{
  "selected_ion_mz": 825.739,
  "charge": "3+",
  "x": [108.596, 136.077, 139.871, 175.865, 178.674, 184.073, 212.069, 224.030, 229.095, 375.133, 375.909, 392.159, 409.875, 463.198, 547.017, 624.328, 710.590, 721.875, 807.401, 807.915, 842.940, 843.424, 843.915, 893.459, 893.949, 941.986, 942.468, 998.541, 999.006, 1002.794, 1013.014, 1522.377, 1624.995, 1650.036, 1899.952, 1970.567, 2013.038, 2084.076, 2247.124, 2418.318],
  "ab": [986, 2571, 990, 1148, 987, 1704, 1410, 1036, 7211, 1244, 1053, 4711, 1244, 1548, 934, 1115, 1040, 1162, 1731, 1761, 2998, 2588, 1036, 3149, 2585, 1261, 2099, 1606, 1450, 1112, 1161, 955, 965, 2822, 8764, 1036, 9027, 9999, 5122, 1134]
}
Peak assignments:
842.940  y14++
893.459  y15++
1899.952  y16
2013.038  y17
2084.076  y18
2247.124  y19
229.095  b2
392.159  b3
463.198  b4
212.069  b2-NH3
375.133  b3-NH3
136.077  Imm-Y
Top hit: NNYALNTAATYAEPYRPVQYR 90%
Monoisotopic mass: 2474.1979 Da
Intensity explained: 60%
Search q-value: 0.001
Observed mass: 2474.195 Da
Stretches of unproven order: A8-R21

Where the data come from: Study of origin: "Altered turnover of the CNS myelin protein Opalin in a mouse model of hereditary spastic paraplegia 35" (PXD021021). The biological material was derived from Mus musculus. Sample conditions: material: brain myelin; mixed conditions: wild type and FA2H knockout at 6, 13 and 17 months. The proteins were cleaved with trypsin. Spectra from LTQ Orbitrap Velos. Where isotope peaks gave a fragment's charge, it was converted to its singly charged m/z.